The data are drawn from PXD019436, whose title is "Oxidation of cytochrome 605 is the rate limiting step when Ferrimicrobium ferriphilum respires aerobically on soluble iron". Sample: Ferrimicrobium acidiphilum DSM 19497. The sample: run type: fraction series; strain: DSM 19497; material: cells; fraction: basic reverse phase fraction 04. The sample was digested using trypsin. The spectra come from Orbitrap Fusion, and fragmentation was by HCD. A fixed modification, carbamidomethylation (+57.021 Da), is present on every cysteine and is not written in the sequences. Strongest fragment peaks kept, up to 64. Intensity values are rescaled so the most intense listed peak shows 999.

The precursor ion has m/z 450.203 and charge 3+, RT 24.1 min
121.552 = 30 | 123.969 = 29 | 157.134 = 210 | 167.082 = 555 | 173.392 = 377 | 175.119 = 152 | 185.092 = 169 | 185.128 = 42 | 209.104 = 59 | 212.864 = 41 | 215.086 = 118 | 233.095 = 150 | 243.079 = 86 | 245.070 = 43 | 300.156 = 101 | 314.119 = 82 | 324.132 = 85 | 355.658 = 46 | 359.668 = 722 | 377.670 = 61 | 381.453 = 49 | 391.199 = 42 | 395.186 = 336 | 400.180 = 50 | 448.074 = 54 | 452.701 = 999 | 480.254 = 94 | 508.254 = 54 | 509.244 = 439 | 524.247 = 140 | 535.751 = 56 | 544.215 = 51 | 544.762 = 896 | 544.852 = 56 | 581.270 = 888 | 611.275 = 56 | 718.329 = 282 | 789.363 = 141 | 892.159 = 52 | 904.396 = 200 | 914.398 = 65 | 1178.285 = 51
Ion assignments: 157.13 AL-CO internal; 175.12 y1; 185.13 AL internal; 209.10 AH internal; 233.10 a2; 243.08 b2-H2O; 300.16 ALD internal; 314.12 b3-H2O; 324.13 DAH internal; 359.67 y6(2+); 395.19 y7(2+); 452.70 y8(2+); 509.24 y9(2+); 524.25 y4; 535.75 y10-H2O(2+); 544.76 y10(2+); 581.27 y5; 718.33 y6; 789.36 y7; 904.40 y8
Candidate sequences:
1) EMALDAHGAYDR 0.99
Backbone bonds with an ion: 8 of 11; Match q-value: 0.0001; From protein: ATP-dependent DNA helicase UvrD1 (pcrA, A0A0D8FX22); Protein positions: 160-171